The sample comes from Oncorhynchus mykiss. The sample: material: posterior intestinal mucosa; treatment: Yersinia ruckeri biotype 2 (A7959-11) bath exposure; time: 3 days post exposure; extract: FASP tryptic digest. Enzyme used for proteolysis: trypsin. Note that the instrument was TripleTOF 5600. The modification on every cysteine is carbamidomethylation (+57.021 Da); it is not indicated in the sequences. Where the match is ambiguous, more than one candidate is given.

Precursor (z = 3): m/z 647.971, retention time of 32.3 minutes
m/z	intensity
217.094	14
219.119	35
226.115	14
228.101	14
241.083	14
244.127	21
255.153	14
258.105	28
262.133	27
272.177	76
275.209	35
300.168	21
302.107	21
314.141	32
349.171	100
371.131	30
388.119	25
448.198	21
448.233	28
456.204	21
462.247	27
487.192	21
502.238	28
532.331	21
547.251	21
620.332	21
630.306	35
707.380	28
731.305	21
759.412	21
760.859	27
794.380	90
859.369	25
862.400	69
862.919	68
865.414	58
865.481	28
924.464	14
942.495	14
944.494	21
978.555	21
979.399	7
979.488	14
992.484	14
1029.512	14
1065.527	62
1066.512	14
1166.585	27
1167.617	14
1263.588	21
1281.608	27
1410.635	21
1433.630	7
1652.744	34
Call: AFANQEDTSLASSTEDKK 99%
Modified residues: none
Formula: C80H128N22O34
Theoretical neutral mass: 1940.8963 Da
Bonds covered: 10 of 17
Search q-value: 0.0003
Protein match: Microsomal glutathione S-transferase 1 (LOC110527635, A0A8K9XP95)
Organism: Oncorhynchus mykiss
Observed mass: 1940.891 Da
Residues the ladder does not order: A1-F2, N4-Q5, S9-L10, T14-D16
Annotation:
275.209,y2
620.332,y5
794.380,y7
865.414,y8
1065.527,y10
1166.585,y11
1281.608,y12
1410.635,y13
1652.744,y15
862.400,y16^2
502.238,y4-NH3
1263.588,y12-H2O
760.859,y14-H2O^2
859.369,b8-H2O
314.141,int ANQ